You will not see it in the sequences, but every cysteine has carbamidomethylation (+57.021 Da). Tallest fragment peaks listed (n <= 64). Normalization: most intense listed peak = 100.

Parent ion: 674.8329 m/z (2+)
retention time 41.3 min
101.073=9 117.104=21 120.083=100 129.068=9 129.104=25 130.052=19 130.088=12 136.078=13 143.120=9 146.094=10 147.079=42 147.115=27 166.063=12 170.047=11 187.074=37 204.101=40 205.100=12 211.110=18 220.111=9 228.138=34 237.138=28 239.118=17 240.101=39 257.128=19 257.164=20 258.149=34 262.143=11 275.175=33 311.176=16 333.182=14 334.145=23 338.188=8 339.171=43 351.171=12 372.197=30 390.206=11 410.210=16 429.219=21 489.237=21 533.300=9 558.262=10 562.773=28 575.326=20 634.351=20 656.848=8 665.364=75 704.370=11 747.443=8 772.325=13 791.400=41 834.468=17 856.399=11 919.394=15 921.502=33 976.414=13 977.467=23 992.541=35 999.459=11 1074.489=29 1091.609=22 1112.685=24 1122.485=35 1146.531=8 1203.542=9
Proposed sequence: (pyro)-QLFGESEGKDQK (high)
Elemental formula: C58H89N15O22
Calculated mass: 1347.6307 Da
Precursor error: +15.3 ppm
Explained intensity: 37%
Bond coverage: 9 of 11
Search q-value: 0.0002
Measured neutral mass: 1347.651 Da
Peak labels:
101.073=9[immonium Q] 117.104=21[unknown] 120.083=100[immonium F] 129.068=9[unknown] 129.104=25[y_1-H2O] 130.052=19[unknown] 130.088=12[y_1-NH3] 136.078=13[unknown] 143.120=9[unknown] 146.094=10[unknown] 147.079=42[unknown] 147.115=27[y_1] 166.063=12[unknown] 170.047=11[unknown] 187.074=37[unknown] 204.101=40[unknown] 205.100=12[unknown] 211.110=18[unknown] 220.111=9[unknown] 228.138=34[unknown] 237.138=28[unknown] 239.118=17[unknown] 240.101=39[unknown] 257.128=19[unknown] 257.164=20[y_2-H2O] 258.149=34[y_2-NH3] 262.143=11[unknown] 275.175=33[y_2] 311.176=16[unknown] 333.182=14[unknown] 334.145=23[FGE internal] 338.188=8[unknown] 339.171=43[unknown] 351.171=12[unknown] 372.197=30[b_3] 390.206=11[y_3] 410.210=16[unknown] 429.219=21[b_4] 489.237=21[y_9++] 533.300=9[unknown] 558.262=10[b_5] 562.773=28[y_10++] 575.326=20[y_5] 634.351=20[unknown] 656.848=8[unknown] 665.364=75[unknown] 704.370=11[y_6] 747.443=8[unknown] 772.325=13[unknown] 791.400=41[y_7] 834.468=17[unknown] 856.399=11[unknown] 919.394=15[unknown] 921.502=33[unknown] 976.414=13[unknown] 977.467=23[y_9] 992.541=35[unknown] 999.459=11[unknown] 1074.489=29[b_10] 1091.609=22[unknown] 1112.685=24[unknown] 1122.485=35[unknown] 1146.531=8[unknown] 1203.542=9[unknown]
Probable second peptide in the scan: QQVASSITSIADK [z=2] - b_2 257.128, y_2 262.143, y_3 333.182, y_5 533.300, y_6 634.351, y_8 834.468, y_9 921.502, y_10 992.541, y_11 1091.609

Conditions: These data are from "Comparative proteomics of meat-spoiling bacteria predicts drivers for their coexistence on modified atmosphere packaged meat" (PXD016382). Conditions of this sample: material: bacterial cells; medium: meat simulation medium; time: exponential growth phase. The enzyme used for digestion was trypsin. Acquired on Q Exactive HF-X with HCD.